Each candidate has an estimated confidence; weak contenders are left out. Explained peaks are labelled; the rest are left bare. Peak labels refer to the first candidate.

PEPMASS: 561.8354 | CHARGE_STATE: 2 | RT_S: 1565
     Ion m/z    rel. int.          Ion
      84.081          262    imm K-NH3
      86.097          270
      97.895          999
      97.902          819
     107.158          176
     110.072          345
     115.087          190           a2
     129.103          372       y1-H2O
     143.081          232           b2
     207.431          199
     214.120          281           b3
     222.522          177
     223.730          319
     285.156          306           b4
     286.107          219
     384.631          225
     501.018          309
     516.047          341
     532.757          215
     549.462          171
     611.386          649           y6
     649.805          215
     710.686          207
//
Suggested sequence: AAAAVQPPKAAK
Match confidence: 90%
Mods: none
Formula: C50H87N15O14
Calculated mass: 1121.6557 Da
Precursor mass error: +0.5 ppm
Explained intensity: 31%
Cleavages seen: 4 of 11

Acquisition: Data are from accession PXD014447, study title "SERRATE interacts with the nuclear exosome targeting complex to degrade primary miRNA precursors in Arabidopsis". The sample derives from Arabidopsis thaliana. Proteolytic enzyme: trypsin. Spectrometer: Q Exactive.